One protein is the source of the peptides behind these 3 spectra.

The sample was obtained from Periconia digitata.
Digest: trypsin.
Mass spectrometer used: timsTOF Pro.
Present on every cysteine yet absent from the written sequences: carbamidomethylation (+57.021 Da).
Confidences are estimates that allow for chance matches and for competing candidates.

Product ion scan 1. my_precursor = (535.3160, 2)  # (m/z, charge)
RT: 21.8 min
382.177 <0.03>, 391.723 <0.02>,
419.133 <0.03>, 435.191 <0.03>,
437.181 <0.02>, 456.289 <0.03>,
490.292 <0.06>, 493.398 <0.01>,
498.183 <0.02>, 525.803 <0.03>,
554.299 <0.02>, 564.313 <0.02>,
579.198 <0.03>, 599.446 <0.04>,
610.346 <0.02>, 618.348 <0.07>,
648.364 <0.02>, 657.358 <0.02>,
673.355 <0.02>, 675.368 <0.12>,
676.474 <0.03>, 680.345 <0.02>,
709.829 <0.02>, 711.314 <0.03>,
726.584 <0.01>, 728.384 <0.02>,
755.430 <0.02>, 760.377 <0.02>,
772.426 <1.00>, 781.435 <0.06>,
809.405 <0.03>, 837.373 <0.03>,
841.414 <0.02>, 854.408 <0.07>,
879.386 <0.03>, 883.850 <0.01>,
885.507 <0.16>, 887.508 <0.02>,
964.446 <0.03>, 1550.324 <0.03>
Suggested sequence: AILPGQTLTR
Confidence in the match: 0.99
Ion assignments:
382.177 <0.03> (?), 391.723 <0.02> (?),
419.133 <0.03> (?), 435.191 <0.03> (?),
437.181 <0.02> (?), 456.289 <0.03> (?),
490.292 <0.06> (y(4)), 493.398 <0.01> (?),
498.183 <0.02> (?), 525.803 <0.03> (?),
554.299 <0.02> (?), 564.313 <0.02> (?),
579.198 <0.03> (?), 599.446 <0.04> (?),
610.346 <0.02> (?), 618.348 <0.07> (y(5)),
648.364 <0.02> (?), 657.358 <0.02> (y(6)-H2O),
673.355 <0.02> (?), 675.368 <0.12> (y(6)),
676.474 <0.03> (?), 680.345 <0.02> (?),
709.829 <0.02> (?), 711.314 <0.03> (?),
726.584 <0.01> (?), 728.384 <0.02> (?),
755.430 <0.02> (?), 760.377 <0.02> (?),
772.426 <1.00> (y(7)), 781.435 <0.06> (?),
809.405 <0.03> (?), 837.373 <0.03> (?),
841.414 <0.02> (?), 854.408 <0.07> (?),
879.386 <0.03> (?), 883.850 <0.01> (?),
885.507 <0.16> (y(8)), 887.508 <0.02> (?),
964.446 <0.03> (?), 1550.324 <0.03> (?)

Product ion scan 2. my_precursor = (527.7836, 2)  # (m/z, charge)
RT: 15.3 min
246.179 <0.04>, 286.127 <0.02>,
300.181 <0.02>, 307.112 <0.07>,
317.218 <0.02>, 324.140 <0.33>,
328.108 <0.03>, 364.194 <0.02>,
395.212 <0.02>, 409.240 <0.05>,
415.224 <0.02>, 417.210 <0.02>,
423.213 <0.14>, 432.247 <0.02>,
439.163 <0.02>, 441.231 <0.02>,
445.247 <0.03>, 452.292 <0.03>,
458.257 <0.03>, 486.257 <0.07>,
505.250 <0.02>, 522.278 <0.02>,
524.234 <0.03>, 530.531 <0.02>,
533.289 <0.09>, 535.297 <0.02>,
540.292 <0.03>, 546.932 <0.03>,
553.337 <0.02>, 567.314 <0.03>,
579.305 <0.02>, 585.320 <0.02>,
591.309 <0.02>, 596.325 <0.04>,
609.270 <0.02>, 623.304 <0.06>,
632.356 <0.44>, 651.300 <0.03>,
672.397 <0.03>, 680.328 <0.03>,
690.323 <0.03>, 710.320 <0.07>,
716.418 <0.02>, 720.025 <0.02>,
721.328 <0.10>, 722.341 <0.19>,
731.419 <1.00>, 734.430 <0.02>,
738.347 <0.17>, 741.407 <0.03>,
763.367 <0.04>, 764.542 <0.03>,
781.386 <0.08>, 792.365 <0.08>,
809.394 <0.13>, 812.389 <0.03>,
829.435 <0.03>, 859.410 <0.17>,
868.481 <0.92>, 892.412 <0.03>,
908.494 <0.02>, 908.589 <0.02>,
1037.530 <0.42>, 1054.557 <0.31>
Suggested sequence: WHVVTDAVK
Confidence in the match: 0.99
Ion assignments:
246.179 <0.04> (y(2)), 286.127 <0.02> (?),
300.181 <0.02> (?), 307.112 <0.07> (?),
317.218 <0.02> (y(3)), 324.140 <0.33> (b(2)),
328.108 <0.03> (?), 364.194 <0.02> (?),
395.212 <0.02> (a(3)), 409.240 <0.05> (?),
415.224 <0.02> (y(4)-NH3), 417.210 <0.02> (?),
423.213 <0.14> (b(3)), 432.247 <0.02> (y(4)),
439.163 <0.02> (?), 441.231 <0.02> (?),
445.247 <0.03> (?), 452.292 <0.03> (?),
458.257 <0.03> (?), 486.257 <0.07> (?),
505.250 <0.02> (?), 522.278 <0.02> (b(4)),
524.234 <0.03> (?), 530.531 <0.02> (?),
533.289 <0.09> (y(5)), 535.297 <0.02> (?),
540.292 <0.03> (?), 546.932 <0.03> (?),
553.337 <0.02> (?), 567.314 <0.03> (?),
579.305 <0.02> (?), 585.320 <0.02> (?),
591.309 <0.02> (?), 596.325 <0.04> (?),
609.270 <0.02> (?), 623.304 <0.06> (?),
632.356 <0.44> (y(6)), 651.300 <0.03> (?),
672.397 <0.03> (?), 680.328 <0.03> (?),
690.323 <0.03> (?), 710.320 <0.07> (?),
716.418 <0.02> (?), 720.025 <0.02> (?),
721.328 <0.10> (?), 722.341 <0.19> (?),
731.419 <1.00> (y(7)), 734.430 <0.02> (?),
738.347 <0.17> (b(6)), 741.407 <0.03> (?),
763.367 <0.04> (?), 764.542 <0.03> (?),
781.386 <0.08> (?), 792.365 <0.08> (?),
809.394 <0.13> (b(7)), 812.389 <0.03> (?),
829.435 <0.03> (?), 859.410 <0.17> (?),
868.481 <0.92> (y(8)), 892.412 <0.03> (?),
908.494 <0.02> (?), 908.589 <0.02> (?),
1037.530 <0.42> (?), 1054.557 <0.31> (prec)

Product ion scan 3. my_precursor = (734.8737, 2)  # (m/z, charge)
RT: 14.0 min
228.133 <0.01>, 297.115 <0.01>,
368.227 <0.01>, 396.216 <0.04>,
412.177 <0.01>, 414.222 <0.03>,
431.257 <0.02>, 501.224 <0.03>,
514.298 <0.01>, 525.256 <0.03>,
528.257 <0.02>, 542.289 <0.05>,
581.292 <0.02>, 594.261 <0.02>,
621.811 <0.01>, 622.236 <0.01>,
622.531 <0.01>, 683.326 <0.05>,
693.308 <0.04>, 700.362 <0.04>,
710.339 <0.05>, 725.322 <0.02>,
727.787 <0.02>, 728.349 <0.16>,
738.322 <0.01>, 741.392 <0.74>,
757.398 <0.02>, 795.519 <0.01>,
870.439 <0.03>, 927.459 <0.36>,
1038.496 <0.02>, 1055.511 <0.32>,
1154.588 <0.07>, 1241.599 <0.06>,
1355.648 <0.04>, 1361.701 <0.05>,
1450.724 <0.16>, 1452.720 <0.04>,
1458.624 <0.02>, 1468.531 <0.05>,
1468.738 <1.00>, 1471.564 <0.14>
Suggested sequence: LNSVQGEPGGGNALR
Confidence in the match: 0.99
Ion assignments:
228.133 <0.01> (b(2)), 297.115 <0.01> (?),
368.227 <0.01> (?), 396.216 <0.04> (b(4)-H2O),
412.177 <0.01> (internal QGEP), 414.222 <0.03> (b(4)),
431.257 <0.02> (?), 501.224 <0.03> (?),
514.298 <0.01> (?), 525.256 <0.03> (b(5)-NH3),
528.257 <0.02> (y(11)++), 542.289 <0.05> (b(5)),
581.292 <0.02> (b(6)-H2O), 594.261 <0.02> (?),
621.811 <0.01> (?), 622.236 <0.01> (?),
622.531 <0.01> (?), 683.326 <0.05> (?),
693.308 <0.04> (?), 700.362 <0.04> (?),
710.339 <0.05> (b(7)-H2O), 725.322 <0.02> (?),
727.787 <0.02> (?), 728.349 <0.16> (b(7)),
738.322 <0.01> (?), 741.392 <0.74> (y(8)),
757.398 <0.02> (?), 795.519 <0.01> (?),
870.439 <0.03> (y(9)), 927.459 <0.36> (y(10)),
1038.496 <0.02> (y(11)-NH3), 1055.511 <0.32> (y(11)),
1154.588 <0.07> (y(12)), 1241.599 <0.06> (y(13)),
1355.648 <0.04> (y(14)), 1361.701 <0.05> (?),
1450.724 <0.16> (?), 1452.720 <0.04> (?),
1458.624 <0.02> (?), 1468.531 <0.05> (?),
1468.738 <1.00> (prec), 1471.564 <0.14> (?)

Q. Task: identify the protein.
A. Oxysterol-binding protein (PDIGIT_LOCUS7791, A0A9W4UF04).

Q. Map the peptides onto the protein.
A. WHVVTDAVK (319-327), AILPGQTLTR (406-415), LNSVQGEPGGGNALR (523-537).

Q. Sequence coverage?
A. covered=34; length=554 residues; coverage=6%